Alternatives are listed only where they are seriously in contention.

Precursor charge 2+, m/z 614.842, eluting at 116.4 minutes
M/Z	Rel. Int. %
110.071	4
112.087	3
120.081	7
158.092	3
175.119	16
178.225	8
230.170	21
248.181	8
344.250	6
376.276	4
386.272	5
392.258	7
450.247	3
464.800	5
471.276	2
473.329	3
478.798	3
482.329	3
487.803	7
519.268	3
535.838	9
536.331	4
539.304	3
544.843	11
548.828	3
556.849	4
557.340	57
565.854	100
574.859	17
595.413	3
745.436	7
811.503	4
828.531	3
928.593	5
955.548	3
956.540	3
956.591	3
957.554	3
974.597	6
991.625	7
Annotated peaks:
175.119 y1
450.247 y3
386.272 b1
158.092 y1-NH3
519.268 y4-H3PO4
745.436 y6-H3PO4
482.329 b2-NH3
595.413 b3-NH3
828.531 b5-H3PO4
956.591 b6-H3PO4
478.798 b6-H3PO4^2
565.854 prec-H3PO4^2
112.087 imm R-NH3
120.081 imm F
230.170 tag ion
Best candidate: [TMT6plex]-RLLS[Phospho]FQR
Reliability: 99%
PTMs: a TMT 6/10/11-plex tag on the N-terminus and phosphorylation on S4 | Molecular formula: C49[13C]4H91N15[15N]O15P | Intensity explained: 49% | Order taken from the database: L2-S4, F5-Q6

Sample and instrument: Taxonomy: Mus musculus. Experimental condition: strain: mouse embryonic fibroblasts; material: cells; medium: 25 mM glucose medium; extract: Fe-NTA phosphopeptide enrichment; mixed genotypes: IRE1 knockout and IRE1 knockout with IRE1-HA re-expression. The proteins had been digested by trypsin. MS/MS on Orbitrap Fusion Lumos, fragmentation by HCD.